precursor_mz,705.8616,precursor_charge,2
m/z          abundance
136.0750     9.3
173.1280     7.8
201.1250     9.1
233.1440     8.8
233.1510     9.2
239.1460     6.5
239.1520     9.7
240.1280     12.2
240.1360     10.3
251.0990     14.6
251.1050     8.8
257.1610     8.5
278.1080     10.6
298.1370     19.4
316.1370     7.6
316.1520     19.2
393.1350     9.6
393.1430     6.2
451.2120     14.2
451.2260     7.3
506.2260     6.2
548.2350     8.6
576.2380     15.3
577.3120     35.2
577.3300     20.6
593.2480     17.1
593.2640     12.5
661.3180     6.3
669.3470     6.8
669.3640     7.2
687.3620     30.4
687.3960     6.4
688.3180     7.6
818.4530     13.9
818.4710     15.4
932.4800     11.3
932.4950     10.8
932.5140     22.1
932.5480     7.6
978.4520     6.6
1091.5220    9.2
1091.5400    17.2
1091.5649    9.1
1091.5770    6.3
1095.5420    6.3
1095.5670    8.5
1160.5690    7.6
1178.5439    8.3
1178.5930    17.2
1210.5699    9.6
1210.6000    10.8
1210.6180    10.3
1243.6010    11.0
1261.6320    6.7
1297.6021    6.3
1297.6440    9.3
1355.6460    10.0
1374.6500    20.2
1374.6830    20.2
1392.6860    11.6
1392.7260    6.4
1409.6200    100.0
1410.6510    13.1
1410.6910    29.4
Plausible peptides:
1) LSDYNIQKESTL 0.99
Calculated monoisotopic mass: 1409.7038 Da | Matched intensity: 36% | Cleavages seen: 8 of 11 | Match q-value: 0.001 | Precursor neutral mass: 1409.709 Da
Explained peaks: 136.0750 = immonium Y, 173.1280 = a2+, 201.1250 = b2+, 233.1510 = y2+, 298.1370 = b3-H2O+, 316.1520 = b3+, 393.1430 = internal DYN, 506.2260 = internal DYNI, 576.2380 = b5-NH3+, 577.3120 = y5+, 593.2640 = b5+, 687.3620 = y6-H2O+, 688.3180 = b6-H2O+, 818.4530 = y7+, 932.5140 = y8+, 1091.5400 = b9+, 1095.5670 = y9+, 1160.5690 = b10-H2O+, 1178.5930 = b10+, 1210.6000 = y10+, 1261.6320 = b11-H2O+, 1297.6440 = y11+

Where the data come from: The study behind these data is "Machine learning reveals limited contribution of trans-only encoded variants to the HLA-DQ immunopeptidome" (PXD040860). This sample is of Homo sapiens origin. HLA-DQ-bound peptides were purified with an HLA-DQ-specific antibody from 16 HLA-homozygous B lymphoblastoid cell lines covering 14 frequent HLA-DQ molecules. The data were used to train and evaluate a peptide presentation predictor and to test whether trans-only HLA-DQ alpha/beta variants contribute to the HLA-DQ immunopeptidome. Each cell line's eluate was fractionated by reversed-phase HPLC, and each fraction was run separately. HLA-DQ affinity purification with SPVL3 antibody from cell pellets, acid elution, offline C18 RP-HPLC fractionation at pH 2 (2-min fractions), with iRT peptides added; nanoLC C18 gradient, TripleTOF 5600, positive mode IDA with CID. Experimental condition: run type: fraction series; strain: IHW09023; material: HLA-homozygous B lymphoblastoid cells; medium: RPMI with 15% fetal bovine serum and sodium pyruvate; extract: HLA-DQ-bound peptides (SPVL3 antibody affinity eluate); fraction: RP-HPLC fraction 19. The analysis was done without digesting the sample with a protease. MS instrument: TripleTOF 5600.